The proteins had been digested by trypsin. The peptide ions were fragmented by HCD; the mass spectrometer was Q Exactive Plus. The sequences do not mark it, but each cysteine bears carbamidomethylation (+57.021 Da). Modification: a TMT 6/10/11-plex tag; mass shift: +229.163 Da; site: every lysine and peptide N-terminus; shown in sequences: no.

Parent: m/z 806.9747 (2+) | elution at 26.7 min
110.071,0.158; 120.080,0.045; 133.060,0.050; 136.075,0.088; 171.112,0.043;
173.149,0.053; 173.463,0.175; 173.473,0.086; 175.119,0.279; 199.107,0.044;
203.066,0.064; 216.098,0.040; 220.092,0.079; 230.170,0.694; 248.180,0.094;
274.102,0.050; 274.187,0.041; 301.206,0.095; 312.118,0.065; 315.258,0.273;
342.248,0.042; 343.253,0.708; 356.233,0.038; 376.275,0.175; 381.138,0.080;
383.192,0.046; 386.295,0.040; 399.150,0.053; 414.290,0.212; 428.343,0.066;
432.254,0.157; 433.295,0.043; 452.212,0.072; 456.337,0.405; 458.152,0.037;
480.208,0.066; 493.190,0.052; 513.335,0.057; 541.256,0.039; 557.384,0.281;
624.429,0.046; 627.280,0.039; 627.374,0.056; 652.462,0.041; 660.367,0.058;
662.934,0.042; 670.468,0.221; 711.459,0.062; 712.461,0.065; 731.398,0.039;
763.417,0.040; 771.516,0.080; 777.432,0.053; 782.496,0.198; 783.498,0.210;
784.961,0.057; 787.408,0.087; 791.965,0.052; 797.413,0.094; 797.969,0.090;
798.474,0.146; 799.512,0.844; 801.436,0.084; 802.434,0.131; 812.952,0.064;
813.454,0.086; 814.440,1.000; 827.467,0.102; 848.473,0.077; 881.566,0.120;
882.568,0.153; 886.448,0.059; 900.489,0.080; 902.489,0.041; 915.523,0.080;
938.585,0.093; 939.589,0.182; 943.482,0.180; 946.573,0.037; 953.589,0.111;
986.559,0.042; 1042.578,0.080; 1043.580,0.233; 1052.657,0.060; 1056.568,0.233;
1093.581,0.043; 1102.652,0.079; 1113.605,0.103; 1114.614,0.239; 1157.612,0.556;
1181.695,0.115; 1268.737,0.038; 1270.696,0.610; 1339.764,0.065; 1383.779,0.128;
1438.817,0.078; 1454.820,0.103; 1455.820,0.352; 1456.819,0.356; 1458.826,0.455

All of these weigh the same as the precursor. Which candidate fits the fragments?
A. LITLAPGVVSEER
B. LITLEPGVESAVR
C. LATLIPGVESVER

Candidate B. The number of matched b and y ions is 10 for A, 19 for B and 5 for C.

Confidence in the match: 0.99
Assigned peaks:
175.119: y1
274.187: y2
432.254: y4
660.367: y6
814.440: y8
943.482: y9
1056.568: y10
1157.612: y11
1270.696: y12
343.253: b1
456.337: b2
557.384: b3
670.468: b4
799.512: b5
953.589: b7
1052.657: b8
1181.695: b9
1268.737: b10
1339.764: b11
797.413: y8-NH3
652.462: b4-H2O
315.258: a1
428.343: a2
771.516: a5
797.969: precursor-H2O^2+
171.112: int. AV
383.192: int. EPGV
230.170: tag ion
798.474: precursor-H2O^2+ iso1